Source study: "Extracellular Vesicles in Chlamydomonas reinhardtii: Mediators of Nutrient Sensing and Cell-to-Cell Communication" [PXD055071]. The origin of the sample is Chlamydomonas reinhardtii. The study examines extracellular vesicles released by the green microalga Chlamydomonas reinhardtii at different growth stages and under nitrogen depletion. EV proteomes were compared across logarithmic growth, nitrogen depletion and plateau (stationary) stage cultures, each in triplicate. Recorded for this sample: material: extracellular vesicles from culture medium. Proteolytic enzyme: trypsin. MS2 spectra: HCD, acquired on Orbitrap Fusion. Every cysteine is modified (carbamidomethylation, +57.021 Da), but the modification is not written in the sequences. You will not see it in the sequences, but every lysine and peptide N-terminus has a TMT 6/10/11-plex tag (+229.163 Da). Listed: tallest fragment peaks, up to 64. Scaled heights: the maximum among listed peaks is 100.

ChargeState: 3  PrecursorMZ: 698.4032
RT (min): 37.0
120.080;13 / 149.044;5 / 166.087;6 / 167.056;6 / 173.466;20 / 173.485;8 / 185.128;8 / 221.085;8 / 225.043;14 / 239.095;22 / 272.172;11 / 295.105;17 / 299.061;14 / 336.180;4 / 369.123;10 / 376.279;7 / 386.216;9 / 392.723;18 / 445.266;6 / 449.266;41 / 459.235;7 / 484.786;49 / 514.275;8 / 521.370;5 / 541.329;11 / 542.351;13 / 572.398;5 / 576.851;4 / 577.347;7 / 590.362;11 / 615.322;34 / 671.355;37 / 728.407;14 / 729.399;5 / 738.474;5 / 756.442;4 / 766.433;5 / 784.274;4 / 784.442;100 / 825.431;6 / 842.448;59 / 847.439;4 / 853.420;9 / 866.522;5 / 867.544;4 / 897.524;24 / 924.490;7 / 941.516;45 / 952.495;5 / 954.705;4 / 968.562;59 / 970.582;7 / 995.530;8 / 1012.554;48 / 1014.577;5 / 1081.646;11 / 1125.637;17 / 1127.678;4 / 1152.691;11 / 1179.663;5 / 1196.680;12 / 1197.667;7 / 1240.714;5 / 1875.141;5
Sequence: NTPELIALAVNLTQNPR
Confidence: 99%
Modifications: only the fixed ones
Formula: C89[13C]4H158N25[15N]O28
Calculated monoisotopic mass: 2092.1843 Da
Precursor mass error: +1.6 ppm
Explained intensity: 56%
Cleavages seen: 13 of 16
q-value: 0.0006
Taxon: Chlamydomonas reinhardtii
Stretches of unproven order: N1-T2, P3-E4, P16-R17
Peak annotations:
m/z 185.128: IA internal
m/z 272.172: y2
m/z 386.216: y3
m/z 445.266: b2
m/z 514.275: y4
m/z 615.322: y5
m/z 671.355: b4
m/z 728.407: y6
m/z 756.442: a5
m/z 766.433: b5-18
m/z 784.442: b5
m/z 842.448: y7
m/z 897.524: b6
m/z 924.490: y8-17
m/z 941.516: y8
m/z 968.562: b7
m/z 995.530: y9-17
m/z 1012.554: y9
m/z 1081.646: b8
m/z 1125.637: y10
m/z 1152.691: b9
m/z 1196.680: y11